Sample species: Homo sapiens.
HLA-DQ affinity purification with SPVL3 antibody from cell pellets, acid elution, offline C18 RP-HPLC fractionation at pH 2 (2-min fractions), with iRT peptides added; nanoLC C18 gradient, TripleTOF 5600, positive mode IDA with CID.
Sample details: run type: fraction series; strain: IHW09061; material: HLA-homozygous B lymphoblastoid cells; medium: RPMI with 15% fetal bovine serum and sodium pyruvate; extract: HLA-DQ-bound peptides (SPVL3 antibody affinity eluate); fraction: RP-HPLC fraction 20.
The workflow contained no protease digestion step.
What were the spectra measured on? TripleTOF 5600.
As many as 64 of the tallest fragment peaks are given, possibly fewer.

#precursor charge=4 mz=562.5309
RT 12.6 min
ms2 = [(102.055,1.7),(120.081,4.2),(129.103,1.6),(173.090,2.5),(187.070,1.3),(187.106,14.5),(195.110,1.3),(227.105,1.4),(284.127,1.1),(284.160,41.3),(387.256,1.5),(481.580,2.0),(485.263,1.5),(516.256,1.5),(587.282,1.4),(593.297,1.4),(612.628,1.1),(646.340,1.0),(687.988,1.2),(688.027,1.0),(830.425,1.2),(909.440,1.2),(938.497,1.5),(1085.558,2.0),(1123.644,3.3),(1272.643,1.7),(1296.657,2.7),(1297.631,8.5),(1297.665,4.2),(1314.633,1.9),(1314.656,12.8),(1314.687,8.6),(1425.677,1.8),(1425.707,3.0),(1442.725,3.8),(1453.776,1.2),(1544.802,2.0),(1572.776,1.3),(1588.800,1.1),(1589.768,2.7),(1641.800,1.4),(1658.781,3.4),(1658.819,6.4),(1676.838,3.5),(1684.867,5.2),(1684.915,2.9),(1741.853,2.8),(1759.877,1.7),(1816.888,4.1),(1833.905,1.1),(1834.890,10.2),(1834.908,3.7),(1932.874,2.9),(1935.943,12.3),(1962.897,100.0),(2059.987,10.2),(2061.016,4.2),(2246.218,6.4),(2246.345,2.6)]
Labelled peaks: immonium E at 102.055 | immonium F at 120.081 | int GE at 187.070 | y2 at 187.106 | int PP at 195.110 | int EP at 227.105 | int GEP at 284.127 | y3 at 284.160 | b12+++ at 481.580 | b4 at 485.263 | b15+++ at 593.297 | b14-NH3++ at 830.425 | b16-NH3++ at 909.440 | b8-NH3 at 938.497 | b9-NH3 at 1085.558 | b11-H2O at 1296.657 | b11-NH3 at 1297.631 | b11-H2O isotope at 1297.665 | b11 at 1314.656 | b12-NH3 at 1425.707 | b12 at 1442.725 | b13-NH3 at 1572.776 | b13 at 1589.768 | b14-H2O at 1658.819 | b14 at 1676.838 | b15-H2O at 1759.877 | b16-H2O at 1816.888 | b16 at 1834.890 | b18 at 2061.016
Putative peptide: RGRDLNRSFPDQFSTGEPPA
Certainty: 0.90
Modifications: none
Chemical formula: C96H147N31O32
Precursor error: +5.2 ppm
Backbone bonds with an ion: 9 of 19
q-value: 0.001
Neutral mass: 2246.094 Da
Residues the ladder does not order: R1-D4, L5-D11, P19-A20